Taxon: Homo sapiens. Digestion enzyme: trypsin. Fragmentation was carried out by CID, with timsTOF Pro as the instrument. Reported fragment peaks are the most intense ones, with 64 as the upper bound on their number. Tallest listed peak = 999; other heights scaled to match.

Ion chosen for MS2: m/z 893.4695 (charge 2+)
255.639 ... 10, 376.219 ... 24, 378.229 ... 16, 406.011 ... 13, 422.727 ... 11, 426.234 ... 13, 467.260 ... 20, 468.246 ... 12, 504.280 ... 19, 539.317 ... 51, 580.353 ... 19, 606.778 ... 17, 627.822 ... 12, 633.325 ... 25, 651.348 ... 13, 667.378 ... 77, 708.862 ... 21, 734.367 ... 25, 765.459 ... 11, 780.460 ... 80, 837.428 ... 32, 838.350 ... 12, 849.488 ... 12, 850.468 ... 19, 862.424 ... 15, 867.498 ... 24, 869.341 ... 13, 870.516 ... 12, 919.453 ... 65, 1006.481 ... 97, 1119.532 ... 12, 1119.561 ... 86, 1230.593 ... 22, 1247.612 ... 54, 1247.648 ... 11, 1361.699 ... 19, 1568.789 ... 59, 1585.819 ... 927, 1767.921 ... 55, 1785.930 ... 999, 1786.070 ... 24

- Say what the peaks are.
  376.219 y3
504.280 y4
633.325 y5
734.367 y6
862.424 y7
919.453 y8
1006.481 y9
1119.561 y10
1247.612 y11
1585.819 y14
426.234 b4
539.317 b5
667.378 b6
780.460 b7
867.498 b8
1230.593 y11-NH3
1568.789 y14-NH3
849.488 b8-H2O
850.468 b8-NH3
1785.930 parent
467.260 internal-PQIQ

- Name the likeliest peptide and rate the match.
  ISPQIQLSGQTEQTQK (confidence 99%)

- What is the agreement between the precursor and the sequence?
  The theoretical m/z is 893.4707, which gives an error of -1.3 ppm.

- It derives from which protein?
  Cornulin (CRNN, Q9UBG3), residues 179 to 194.